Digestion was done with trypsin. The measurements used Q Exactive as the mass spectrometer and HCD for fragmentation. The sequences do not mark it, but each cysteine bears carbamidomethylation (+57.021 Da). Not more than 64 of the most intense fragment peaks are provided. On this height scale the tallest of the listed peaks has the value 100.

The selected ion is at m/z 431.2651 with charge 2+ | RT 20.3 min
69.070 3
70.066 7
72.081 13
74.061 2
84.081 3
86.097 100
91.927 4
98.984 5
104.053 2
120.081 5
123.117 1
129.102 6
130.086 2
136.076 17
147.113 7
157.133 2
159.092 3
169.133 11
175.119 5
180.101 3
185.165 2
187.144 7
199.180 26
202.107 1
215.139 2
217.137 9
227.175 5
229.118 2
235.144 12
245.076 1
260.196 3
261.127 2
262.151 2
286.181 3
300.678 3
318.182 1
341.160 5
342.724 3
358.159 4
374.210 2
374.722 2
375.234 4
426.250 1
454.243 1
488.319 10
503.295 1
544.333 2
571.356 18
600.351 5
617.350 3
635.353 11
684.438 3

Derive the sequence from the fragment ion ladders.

A neutral mass of 860.516 Da follows from the precursor at m/z 431.2651 with charge 2+.

The y series goes from the C-terminus, and its starting value is water plus a proton (19.018):
y1 175.119: +156.101 = R
y2 262.151: +87.032 = S
y3 375.234: +113.083 = L/I
y4 488.319: +113.085 = L/I
y5 635.353: +147.034 = M(+15.99)
The whole peptide (MH+) lies 226.17 above the last y ion, matching possibly L/I + L/I

Series: b; read from: N-terminus; start: a proton (1.007):
b2 227.175: +226.168 = possibly L/I + L/I
b3 374.210: +147.035 = M(+15.99)

Partial sequence: [226.168 Da]M(ox)LLSR. Leu and Ile weigh the same, so both are written L.

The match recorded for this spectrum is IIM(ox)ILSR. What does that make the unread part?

Gap 226.168 -> II (226.168)
Peptide mass: 860.515 Da (calculated).

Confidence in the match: secure
Assignments:
175.119 y1
262.151 y2
375.234 y3
488.319 y4
635.353 y5
318.182 y5²⁺
374.722 y6²⁺
227.175 b2
374.210 b3
571.356 y5-CH4SO
286.181 y5-CH4SO²⁺
684.438 y6-CH4SO
342.724 y6-CH4SO²⁺
199.180 a2
261.127 internal IM(ox)
86.097 L/I immonium
104.053 M immonium